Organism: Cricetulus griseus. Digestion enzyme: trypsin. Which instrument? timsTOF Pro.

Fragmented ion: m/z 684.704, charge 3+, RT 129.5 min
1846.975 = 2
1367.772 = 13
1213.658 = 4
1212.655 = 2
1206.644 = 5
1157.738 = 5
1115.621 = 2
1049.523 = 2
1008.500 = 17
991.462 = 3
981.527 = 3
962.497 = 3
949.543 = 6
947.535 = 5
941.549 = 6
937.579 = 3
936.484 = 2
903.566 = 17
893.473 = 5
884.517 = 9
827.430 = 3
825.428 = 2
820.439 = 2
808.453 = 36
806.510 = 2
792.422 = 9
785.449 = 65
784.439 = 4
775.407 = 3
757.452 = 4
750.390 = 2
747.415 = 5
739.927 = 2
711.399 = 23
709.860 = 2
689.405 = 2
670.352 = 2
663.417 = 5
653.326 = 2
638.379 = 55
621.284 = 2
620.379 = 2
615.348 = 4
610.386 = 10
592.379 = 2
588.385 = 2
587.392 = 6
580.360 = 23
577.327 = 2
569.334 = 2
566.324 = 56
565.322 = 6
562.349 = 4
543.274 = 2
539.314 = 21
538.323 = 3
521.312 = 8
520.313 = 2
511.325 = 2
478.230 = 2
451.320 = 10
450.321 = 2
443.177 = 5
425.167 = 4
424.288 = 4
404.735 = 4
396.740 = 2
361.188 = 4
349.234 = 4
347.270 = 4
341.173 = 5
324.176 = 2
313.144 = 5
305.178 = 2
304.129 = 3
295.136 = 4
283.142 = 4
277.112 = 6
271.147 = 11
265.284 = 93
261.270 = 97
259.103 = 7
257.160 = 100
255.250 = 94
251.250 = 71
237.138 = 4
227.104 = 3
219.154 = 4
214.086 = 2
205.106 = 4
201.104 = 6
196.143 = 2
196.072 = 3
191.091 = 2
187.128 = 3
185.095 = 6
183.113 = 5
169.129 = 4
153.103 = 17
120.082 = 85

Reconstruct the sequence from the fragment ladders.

Neutral mass 2051.090 Da (precursor m/z 684.704, 3+).

y series from the C-terminal end, starting value H2O + H+ (19.018):
y1 451.320: +432.302 = K(+304.21)
y2 580.360: +129.040 = E
y3 711.399: +131.039 = M
y4 808.453: +97.054 = P
What is left from the last y ion to MH+: 1243.64 = a gap that this step does not resolve

b ions in order from the N-terminus, measured from a proton (1.007):
b2 539.314: +538.307 = a gap (could be A + Y, or F + S, or H + P, after taking off the terminal +304.21, in either order)
b3 638.379: +99.065 = V
b4 785.449: +147.070 = F
b5 884.517: +99.068 = V
b6 941.549: +57.032 = G

b 941.549 plus y 808.453 differs from the neutral mass plus two protons by 303.10 = a gap that this step does not resolve

What the steps support is [gap 538.307]VFVG[gap 303.10]PMEK[TMTpro]; they leave the rest open.

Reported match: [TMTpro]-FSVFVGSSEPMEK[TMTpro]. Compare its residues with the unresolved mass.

Gap 538.307 -> [TMTpro]-FS (538.308)
Gap 303.10 -> SSE (303.107)
Whole peptide: calculated 2051.089 Da, measured 2051.090.

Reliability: very strong, 99%
Assignments: immonium F 120.082, b4 785.449, b3 638.379, y4 808.453, y3 711.399, y2 580.360, b2 539.314, y1 451.320, a3 610.386, b5 884.517, b6 941.549, y2-18 562.349, a1 424.288, y4(2+) 404.735, a4 757.452, b3-18 620.379, a2 511.325